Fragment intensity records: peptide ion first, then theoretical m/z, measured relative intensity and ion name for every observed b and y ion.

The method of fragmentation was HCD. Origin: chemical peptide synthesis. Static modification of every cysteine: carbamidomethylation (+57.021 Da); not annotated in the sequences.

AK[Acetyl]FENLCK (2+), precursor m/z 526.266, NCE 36
147.113(130) y(1); 242.150(630) b(2); 307.143(870) y(2); 389.218(80) b(3); 420.228(260) y(3);
490.747(70) y(7)^2; 518.261(20) b(4); 534.270(310) y(4); 663.313(320) y(5); 810.381(1000) y(6);
980.487(40) y(7)

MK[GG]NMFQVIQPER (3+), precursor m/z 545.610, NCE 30
175.119(180) y(1); 265.140(20) y(4)^2; 304.162(20) y(2); 321.682(40) y(5)^2; 374.186(50) b(2);
383.672(50) b(5)^2; 401.214(780) y(3); 447.702(140) b(6)^2; 488.229(90) b(3); 497.236(30) b(7)^2;
529.273(720) y(4); 619.269(270) b(4); 642.357(1000) y(5); 741.425(620) y(6); 766.337(250) b(5);
869.484(220) y(7); 894.396(360) b(6); 993.464(180) b(7); 1106.549(30) b(8)

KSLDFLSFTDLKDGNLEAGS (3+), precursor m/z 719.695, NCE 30
106.050(420) y(1); 163.071(630) y(2); 216.134(40) b(2); 234.108(240) y(3); 329.218(50) b(3);
363.151(50) y(4); 396.219(30) b(7)^2; 444.245(220) b(4); 520.277(60) b(9)^2; 577.790(50) b(10)^2;
591.314(240) b(5); 634.332(30) b(11)^2; 704.398(520) b(6); 755.893(90) b(13)^2; 784.404(100) b(14)^2;
791.430(380) b(7); 841.425(1000) b(15)^2; 890.421(120) y(9); 897.967(560) b(16)^2; 938.498(250) b(8);
962.489(470) b(17)^2; 998.007(190) b(18)^2; 1003.505(40) y(10); 1039.546(130) b(9); 1118.532(40) y(11);
1154.573(280) b(10); 1219.580(30) y(12); 1267.657(220) b(11)

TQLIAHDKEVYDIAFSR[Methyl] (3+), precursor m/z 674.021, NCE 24
230.114(560) b(2); 343.198(310) b(3); 423.235(250) y(3); 443.227(40) y(7)^2; 456.282(40) b(4);
494.272(500) y(4); 518.775(250) b(9)^2; 568.309(600) b(10)^2; 607.356(340) y(5); 621.330(60) y(10)^2;
649.841(340) b(11)^2; 707.354(460) b(12)^2; 722.383(420) y(6); 747.373(240) y(12)^2; 763.896(390) b(13)^2;
782.891(510) y(13)^2; 799.415(170) b(14)^2; 839.433(590) y(14)^2; 885.446(490) y(7); 895.975(1000) y(15)^2;
984.515(40) y(8); 1113.557(40) y(9); 1135.611(60) b(10)

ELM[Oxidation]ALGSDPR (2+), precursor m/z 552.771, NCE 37
175.119(70) y(1); 243.134(20) b(2); 272.172(1000) y(2); 390.169(40) b(3); 461.206(10) b(4);
531.252(70) y(5); 644.336(40) y(6); 715.373(50) y(7)

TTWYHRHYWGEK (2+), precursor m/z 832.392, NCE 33
147.113(390) y(1); 203.103(200) b(2); 333.177(820) y(3); 491.736(200) b(7)^2; 519.256(770) y(4);
573.267(280) b(8)^2; 638.305(410) y(9)^2; 666.307(220) b(9)^2; 682.320(360) y(5); 694.818(300) b(10)^2;
731.344(800) y(10)^2; 759.339(1000) b(11)^2; 819.378(500) y(6); 845.405(480) b(6); 975.480(290) y(7);
982.464(700) b(7); 1112.538(950) y(8); 1145.528(500) b(8); 1275.602(380) y(9); 1461.681(190) y(10)

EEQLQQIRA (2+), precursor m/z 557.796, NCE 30
246.156(505) y(2); 259.092(172) b(2); 308.182(30) y(5)^2; 359.240(313) y(3); 364.724(20) y(6)^2;
387.151(202) b(3); 428.754(61) y(7)^2; 487.299(737) y(4); 500.235(40) b(4); 615.357(1000) y(5);
628.294(20) b(5); 728.441(626) y(6); 756.352(10) b(6); 856.500(354) y(7); 985.543(10) y(8)

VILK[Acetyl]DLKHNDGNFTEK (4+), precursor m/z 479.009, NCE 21
147.113(10) y(1); 213.160(90) b(2); 377.203(10) y(3); 434.886(40) y(11)^3; 524.271(20) y(4);
529.930(30) y(13)^3; 531.236(10) y(9)^2; 567.625(1000) y(14)^3; 605.320(300) y(15)^3; 709.339(40) y(12)^2;
794.392(30) y(13)^2